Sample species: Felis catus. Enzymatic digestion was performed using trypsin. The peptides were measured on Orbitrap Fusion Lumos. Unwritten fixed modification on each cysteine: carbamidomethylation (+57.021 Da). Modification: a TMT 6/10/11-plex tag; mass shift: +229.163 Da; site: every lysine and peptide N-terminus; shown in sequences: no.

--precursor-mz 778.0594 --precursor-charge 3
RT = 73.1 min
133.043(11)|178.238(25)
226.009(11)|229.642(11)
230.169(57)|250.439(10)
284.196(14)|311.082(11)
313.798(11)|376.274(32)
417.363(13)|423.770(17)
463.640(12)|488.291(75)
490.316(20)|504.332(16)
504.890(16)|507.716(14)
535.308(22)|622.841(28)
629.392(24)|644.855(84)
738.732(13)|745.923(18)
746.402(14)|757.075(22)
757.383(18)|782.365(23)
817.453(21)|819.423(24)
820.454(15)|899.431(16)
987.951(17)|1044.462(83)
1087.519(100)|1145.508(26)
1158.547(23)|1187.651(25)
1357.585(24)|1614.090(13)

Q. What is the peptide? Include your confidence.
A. GTFCSFDTPDESIRNK
Estimated confidence: near certain, 99%

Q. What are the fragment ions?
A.
  133.043 immonium C(cam)
  230.169 intact tag
  376.274 y1
  423.770 y5²⁺
  488.291 y6²⁺
  490.316 y2
  535.308 b3
  629.392 y3-NH3
  644.855 y9²⁺
  782.365 b5
  819.423 y12²⁺
  899.431 y13²⁺
  1044.462 b7
  1145.508 b8
  1187.651 y8
  1357.585 b10

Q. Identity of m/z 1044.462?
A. The annotation at m/z 1044.462 is b7, which stands for the first 7 residues (GTFCSFD), charge 1+.

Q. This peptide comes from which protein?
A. 4-aminobutyrate aminotransferase, mitochondrial (ABAT, A0ABI7WPM3), residues 437 to 452.

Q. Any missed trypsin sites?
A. Yes; the enzyme missed 1, after R14.